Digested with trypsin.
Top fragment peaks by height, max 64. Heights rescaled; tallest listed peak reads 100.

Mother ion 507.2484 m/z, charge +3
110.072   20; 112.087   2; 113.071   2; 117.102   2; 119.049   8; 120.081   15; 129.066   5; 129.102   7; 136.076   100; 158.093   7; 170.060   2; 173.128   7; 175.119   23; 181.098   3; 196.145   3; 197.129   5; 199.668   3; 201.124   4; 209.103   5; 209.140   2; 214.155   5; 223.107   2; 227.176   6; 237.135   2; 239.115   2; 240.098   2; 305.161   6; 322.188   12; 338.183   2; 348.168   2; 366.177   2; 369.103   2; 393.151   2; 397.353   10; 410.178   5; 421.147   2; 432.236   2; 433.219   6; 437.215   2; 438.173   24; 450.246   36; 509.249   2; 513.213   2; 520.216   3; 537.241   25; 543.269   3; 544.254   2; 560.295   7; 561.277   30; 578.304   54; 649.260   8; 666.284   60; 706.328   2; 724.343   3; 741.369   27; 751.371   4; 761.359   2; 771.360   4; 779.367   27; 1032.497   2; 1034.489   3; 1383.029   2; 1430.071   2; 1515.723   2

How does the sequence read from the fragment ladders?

Precursor record: m/z 507.2484 | charge 3+ | neutral mass 1518.723 Da.

We read the y series from the C-terminus, starting from water plus a proton (19.018):
y1 175.119: +156.101 = R
y2 322.188: +147.069 = F
y3 450.246: +128.058 = Q
y4 578.304: +128.058 = Q
y5 741.369: +163.065 = Y
Subtracting the last y ion from MH+: 778.36 = residues left unassigned

b ions, from the N-terminus, starting at a proton (1.007):
b 438.173: +437.166 = residues left unassigned
b 537.241: +99.068 = V
b 666.284: +129.043 = E
b 779.367: +113.083 = L/I

What the steps support is [437.166 Da]VELYQQFR; they leave the rest open. L stands for leucine or isoleucine, which have the same mass.

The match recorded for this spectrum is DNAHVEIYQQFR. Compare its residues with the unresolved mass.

DNAH weighs 437.166, for the gap of 437.166.
Calculated mass 1518.722 Da; observed 1518.723 Da.

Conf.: confident, 99%
Assignments:
Imm-H: 110.072
Imm-R-NH3: 112.087
Imm-F: 120.081
Imm-Y: 136.076
y1-NH3: 158.093
y1: 175.119
int(AH): 209.103
int(HV-CO): 209.140
int(HV): 237.135
y2-NH3: 305.161
y2: 322.188
int(HVE-H2O): 348.168
int(HVE): 366.177
a4: 410.178
b4-NH3: 421.147
y3-H2O: 432.236
y3-NH3: 433.219
int(AHVE): 437.215
b4: 438.173
y3: 450.246
a5: 509.249
b5-NH3: 520.216
b5: 537.241
y4-H2O: 560.295
y4-NH3: 561.277
y4: 578.304
b6-NH3: 649.260
b6: 666.284
y5-NH3: 724.343
y5: 741.369
a7: 751.371
b7-H2O: 761.359
b7: 779.367